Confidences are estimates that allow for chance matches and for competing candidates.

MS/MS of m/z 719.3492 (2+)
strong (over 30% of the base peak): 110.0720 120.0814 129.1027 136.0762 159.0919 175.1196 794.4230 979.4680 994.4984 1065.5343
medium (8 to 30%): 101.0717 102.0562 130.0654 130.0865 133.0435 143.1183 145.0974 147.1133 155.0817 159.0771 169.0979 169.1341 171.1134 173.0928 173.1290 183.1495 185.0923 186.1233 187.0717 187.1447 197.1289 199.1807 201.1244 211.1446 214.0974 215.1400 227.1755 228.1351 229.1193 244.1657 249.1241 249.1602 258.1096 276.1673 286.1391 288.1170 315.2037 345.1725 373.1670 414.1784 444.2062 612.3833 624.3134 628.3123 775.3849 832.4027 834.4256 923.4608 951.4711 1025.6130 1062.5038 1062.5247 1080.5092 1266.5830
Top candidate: WWAAEGLGAYTGR
Match probability: 0.99
Modifications: none | Chemical formula: C67H92N18O18 | Calculated mass: 1436.6837 Da | Precursor error: +0.1 ppm | Explained intensity: 29% | Bonds covered: 6 of 12 | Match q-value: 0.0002 | Source protein: Histidinol-phosphatase (hisN2, A0ABY3YYN4) | Taxon: Streptomyces rimosus | Measured neutral mass: 1436.684 Da
Fragment ions: 102.0562 = immonium E; 136.0762 = immonium Y; 159.0919 = immonium W; 175.1196 = y1; 228.1351 = GLG internal; 258.1096 = AEG internal; 345.1725 = a2; 373.1670 = b2; 444.2062 = b3; 624.3134 = y6; 794.4230 = y8; 923.4608 = y9; 994.4984 = y10; 1065.5343 = y11

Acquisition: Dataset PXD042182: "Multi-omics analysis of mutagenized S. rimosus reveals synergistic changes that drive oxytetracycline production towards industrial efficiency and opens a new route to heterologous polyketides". The sample comes from Streptomyces rimosus subsp. rimosus. Digestion was done with trypsin. Instrument = Q Exactive HF. The peak lists were processed by MaxQuant, which moves fragments of known charge to their 1+ m/z.